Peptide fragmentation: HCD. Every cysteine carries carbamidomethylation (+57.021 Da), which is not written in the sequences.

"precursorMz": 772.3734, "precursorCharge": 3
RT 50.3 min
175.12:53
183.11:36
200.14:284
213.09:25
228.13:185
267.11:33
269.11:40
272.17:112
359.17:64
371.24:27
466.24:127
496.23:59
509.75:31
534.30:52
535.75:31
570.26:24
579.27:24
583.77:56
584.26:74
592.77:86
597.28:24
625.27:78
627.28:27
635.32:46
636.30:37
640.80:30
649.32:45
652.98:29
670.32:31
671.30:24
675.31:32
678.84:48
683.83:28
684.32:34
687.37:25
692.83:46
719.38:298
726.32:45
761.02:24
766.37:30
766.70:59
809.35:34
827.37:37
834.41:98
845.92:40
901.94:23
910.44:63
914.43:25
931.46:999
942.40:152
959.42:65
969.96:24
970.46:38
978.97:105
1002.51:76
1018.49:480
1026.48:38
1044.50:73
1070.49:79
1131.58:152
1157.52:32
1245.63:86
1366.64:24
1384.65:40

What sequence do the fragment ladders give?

Charge 3+ and m/z 772.3734 put the neutral mass of the precursor at 2314.098 Da.

y series | from C-terminus | start H2O + H+ (19.018):
y1 175.12: +156.10 = R
y2 272.17: +97.05 = P
y3 371.24: +99.07 = V
y4 534.30: +163.06 = Y
y6 719.38: +185.08 = maybe A + N, or G + Q; order not shown
y7 834.41: +115.03 = D
y8 931.46: +97.05 = P
y9 1018.49: +87.03 = S
y10 1131.58: +113.09 = L/I
y11 1245.63: +114.05 = N
From the final y ion to the whole peptide (MH+): 1069.48 = an unassigned stretch

Starting from a proton (1.007), the b series reads from the N-terminus:
b2 228.13: +227.12 = maybe A + R, or L/I + N, or Q + V; order not shown
b3 359.17: +131.04 = M
b4 496.23: +137.06 = H
b5 625.27: +129.04 = E
b6 726.32: +101.05 = T
b7 827.37: +101.05 = T
b8 942.40: +115.03 = D
b9 1070.49: +128.09 = K
b ion 1384.65: +314.16 = maybe K + W; order not shown

Together the steps give (227.12 Da)MHETTDKNLSPD(185.08 Da)YVPR, with each open stretch written as its mass. L = Leu or Ile.

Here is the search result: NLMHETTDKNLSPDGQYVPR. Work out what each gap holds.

- NL: calculated 227.127, observed 227.12
- GQ: calculated 185.080, observed 185.08
The peptide's calculated mass is 2314.101 Da.

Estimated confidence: near certain
Explained peaks: 175.12 y(1), 272.17 y(2), 371.24 y(3), 534.30 y(4), 719.38 y(6), 834.41 y(7), 931.46 y(8), 466.24 y(8)++, 1018.49 y(9), 509.75 y(9)++, 1131.58 y(10), 1245.63 y(11), 687.37 y(12)++, 845.92 y(15)++, 910.44 y(16)++, 978.97 y(17)++, 652.98 y(17)+++, 1044.50 y(18)++, 228.13 b(2), 359.17 b(3), 496.23 b(4), 625.27 b(5), 726.32 b(6), 827.37 b(7), 942.40 b(8), 1070.49 b(9), 535.75 b(9)++, 592.77 b(10)++, 649.32 b(11)++, 1384.65 b(12), 692.83 b(12)++, 914.43 y(8)-NH3, 901.94 y(16)-NH3++, 970.46 y(17)-NH3++, 809.35 b(7)-H2O, 583.77 b(10)-H2O++, 584.26 b(10)-NH3++, 640.80 b(11)-NH3++, 1366.64 b(12)-H2O, 683.83 b(12)-H2O++, 684.32 b(12)-NH3++, 200.14 a(2), 597.28 a(5), 766.37 parent-H2O+++, 766.70 parent-NH3+++, 213.09 internal PD, 267.11 internal HE, 269.11 internal MH